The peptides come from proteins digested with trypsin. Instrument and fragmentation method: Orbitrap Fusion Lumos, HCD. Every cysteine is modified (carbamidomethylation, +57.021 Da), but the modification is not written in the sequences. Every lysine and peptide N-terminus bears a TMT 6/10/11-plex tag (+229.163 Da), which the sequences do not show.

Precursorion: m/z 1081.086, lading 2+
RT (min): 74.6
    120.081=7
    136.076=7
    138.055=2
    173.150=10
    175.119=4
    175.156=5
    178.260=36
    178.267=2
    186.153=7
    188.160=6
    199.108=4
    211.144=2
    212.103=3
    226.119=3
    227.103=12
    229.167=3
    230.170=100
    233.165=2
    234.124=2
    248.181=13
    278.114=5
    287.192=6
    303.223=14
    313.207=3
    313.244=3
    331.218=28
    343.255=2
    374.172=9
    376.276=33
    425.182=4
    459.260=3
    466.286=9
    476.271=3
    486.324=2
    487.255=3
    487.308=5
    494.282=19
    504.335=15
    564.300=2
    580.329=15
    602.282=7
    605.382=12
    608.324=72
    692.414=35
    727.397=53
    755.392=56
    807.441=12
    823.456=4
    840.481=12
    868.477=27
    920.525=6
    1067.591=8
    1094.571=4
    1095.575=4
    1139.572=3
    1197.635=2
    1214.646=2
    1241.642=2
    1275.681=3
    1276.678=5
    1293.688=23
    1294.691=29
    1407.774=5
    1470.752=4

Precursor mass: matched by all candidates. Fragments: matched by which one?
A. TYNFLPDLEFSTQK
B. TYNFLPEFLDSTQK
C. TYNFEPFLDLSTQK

(B)
Totals of matched b and y ions: 10 for A, 15 for B and 10 for C.

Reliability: secure
Fragment ions:
230.170 cleaved tag
608.324 b3
755.392 b4
727.397 a4
692.414 y4
376.276 y1
1294.691 y9 isotope
331.218 b1
868.477 b5
1293.688 y9
494.282 b2
504.335 y2
580.329 a3
303.223 a1
605.382 y3
227.103 internal PE
840.481 a5
807.441 y5
374.172 internal PEF
466.286 a2
1067.591 y7
120.081 F immonium
136.076 Y immonium
602.282 internal PEFLD
920.525 y6
278.114 internal YN
487.308 y2-17
1095.575 b7 isotope
199.108 internal PE-28
1094.571 b7
425.182 internal YNF
487.255 internal FLPE
476.271 b2-18
1275.681 y9-18
1241.642 b8
211.144 internal LP
486.324 y2-18